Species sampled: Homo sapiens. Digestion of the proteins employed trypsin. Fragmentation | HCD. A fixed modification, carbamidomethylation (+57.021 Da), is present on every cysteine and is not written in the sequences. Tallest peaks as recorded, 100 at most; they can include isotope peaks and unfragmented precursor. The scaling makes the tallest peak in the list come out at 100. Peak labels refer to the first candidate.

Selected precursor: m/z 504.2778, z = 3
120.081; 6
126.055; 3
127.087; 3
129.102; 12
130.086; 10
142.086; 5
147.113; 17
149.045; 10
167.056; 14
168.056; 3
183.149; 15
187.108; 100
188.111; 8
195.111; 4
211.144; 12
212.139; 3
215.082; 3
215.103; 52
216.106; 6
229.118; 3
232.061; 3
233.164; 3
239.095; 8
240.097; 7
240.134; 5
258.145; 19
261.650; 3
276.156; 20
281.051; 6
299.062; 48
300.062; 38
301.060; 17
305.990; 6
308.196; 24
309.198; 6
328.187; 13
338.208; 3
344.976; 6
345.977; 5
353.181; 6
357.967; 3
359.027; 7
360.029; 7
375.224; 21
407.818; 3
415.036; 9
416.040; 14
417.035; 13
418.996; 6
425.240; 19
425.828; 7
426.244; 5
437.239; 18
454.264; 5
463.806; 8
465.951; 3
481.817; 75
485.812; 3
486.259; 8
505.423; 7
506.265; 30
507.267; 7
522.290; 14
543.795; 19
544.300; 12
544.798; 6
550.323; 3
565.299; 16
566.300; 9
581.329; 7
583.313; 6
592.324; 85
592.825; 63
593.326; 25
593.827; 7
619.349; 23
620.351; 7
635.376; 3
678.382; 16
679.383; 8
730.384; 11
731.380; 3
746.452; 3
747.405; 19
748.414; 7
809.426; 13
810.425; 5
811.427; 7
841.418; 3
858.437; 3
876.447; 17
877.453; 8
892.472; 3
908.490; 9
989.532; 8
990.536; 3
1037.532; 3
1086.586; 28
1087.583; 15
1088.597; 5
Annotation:
147.113: y1
276.156: y2
375.224: y3
506.265: y4
619.349: y5
747.405: y6
876.447: y7
989.532: y8
1086.586: y9
543.795: y9++
592.324: y10++
215.103: b2
328.187: b3
425.240: b4
522.290: b5
635.376: b6
892.472: b8
129.102: y1-H2O
130.086: y1-NH3
258.145: y2-H2O
730.384: y6-NH3
858.437: y7-H2O
486.259: y8-H2O++
583.313: y10-H2O++
187.108: a2
183.149: IP-CO internal
195.111: PP internal
211.144: IP internal
229.118: VE internal
308.196: IPP internal
437.239: PPLE internal
565.299: PPLEQ internal
581.329: PLEQL internal
678.382: PPLEQL internal
188.111: a2 iso1
216.106: b2 iso1
309.198: IPP internal iso1
426.244: b4 iso1
507.267: y4 iso1
544.300: y9++ iso1
544.798: y9++ iso2
566.300: PPLEQ internal iso1
592.825: y10++ iso1
593.326: y10++ iso2
593.827: y10++ iso3
620.351: y5 iso1
679.383: PPLEQL internal iso1
748.414: y6 iso1
877.453: y7 iso1
990.536: y8 iso1
1087.583: y9 iso1
Best match: DVIPPLEQLMVEK
Probability correct: 0.99
Elemental formula: C68H115N15O21S; Calculated monoisotopic mass: 1509.8113 Da; Error: +0.2 ppm; Backbone bonds with an ion: 11 of 12; Protein match: Rho GTPase-activating protein 15 (ARHGAP15, Q53QZ3); Residues: 70-82; Taxon: Homo sapiens; Neutral mass: 1509.812 Da; Order taken from the database: D1-V2